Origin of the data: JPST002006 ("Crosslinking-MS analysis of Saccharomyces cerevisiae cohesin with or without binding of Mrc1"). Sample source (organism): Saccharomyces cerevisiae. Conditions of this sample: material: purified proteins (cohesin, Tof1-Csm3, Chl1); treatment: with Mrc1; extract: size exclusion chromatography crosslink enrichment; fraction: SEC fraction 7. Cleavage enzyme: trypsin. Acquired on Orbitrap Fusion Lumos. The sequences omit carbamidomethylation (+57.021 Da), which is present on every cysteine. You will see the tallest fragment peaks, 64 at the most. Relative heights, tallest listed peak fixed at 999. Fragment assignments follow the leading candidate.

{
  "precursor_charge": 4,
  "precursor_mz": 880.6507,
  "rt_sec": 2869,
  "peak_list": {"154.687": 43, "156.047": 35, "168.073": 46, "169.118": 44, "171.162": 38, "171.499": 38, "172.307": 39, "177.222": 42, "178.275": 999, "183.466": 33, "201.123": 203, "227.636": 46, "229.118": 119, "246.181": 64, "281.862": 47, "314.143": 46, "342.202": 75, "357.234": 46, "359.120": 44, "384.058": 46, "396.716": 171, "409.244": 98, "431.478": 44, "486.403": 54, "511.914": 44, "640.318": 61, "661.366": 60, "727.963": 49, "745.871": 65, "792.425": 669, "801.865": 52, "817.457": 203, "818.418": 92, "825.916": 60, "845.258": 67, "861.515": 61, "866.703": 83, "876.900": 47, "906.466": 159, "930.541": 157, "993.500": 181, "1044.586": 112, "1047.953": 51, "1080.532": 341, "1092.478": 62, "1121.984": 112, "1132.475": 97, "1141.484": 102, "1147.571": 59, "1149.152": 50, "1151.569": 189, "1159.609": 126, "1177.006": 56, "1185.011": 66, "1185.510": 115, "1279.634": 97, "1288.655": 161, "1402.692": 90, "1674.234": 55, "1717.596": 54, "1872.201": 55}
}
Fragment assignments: 246.181 [y2 +VK] | 409.244 [y3 +Y] | 792.425 [y7] | 396.716 [y7^2+] | 906.466 [y8 +N] | 993.500 [y9 +S] | 1080.532 [y10 +S] | 1151.569 [y11 +A] | 1279.634 [y13 +GA] | 640.318 [y13^2+] | 229.118 [b2 +DL] | 342.202 [b3 +I] | 661.366 [b5 +YR] | 817.457 [b7 +GV] | 930.541 [b8 +L] | 1044.586 [b9 +N] | 1159.609 [b10 +D] | 1288.655 [b11 +E] | 1402.692 [b12 +N] | 1185.011 [b21^2+] | 1047.953 [b18-17^2+] | 201.123 [a2] | 359.120 [internal-NDE] | 1185.510 [b21^2+ 13C]
Best candidate: DLIYRGVLNDENSDDYDNEGAASSNPQSAYVK
Estimated confidence: 99%
PTMs: none | Molecular formula: C148H223N41O59 | Share of listed intensity explained: 55% | Bond coverage: 17 of 31 | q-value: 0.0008 | From protein: Structural maintenance of chromosomes protein 1 (SMC1, P32908) | Location: 64-95 | Organism: Saccharomyces cerevisiae | Neutral mass: 3518.574 Da | Order taken from the database: D1-L2, Y4-R5, G6-V7, S13-E19, G20-A21, P26-A29, V31-K32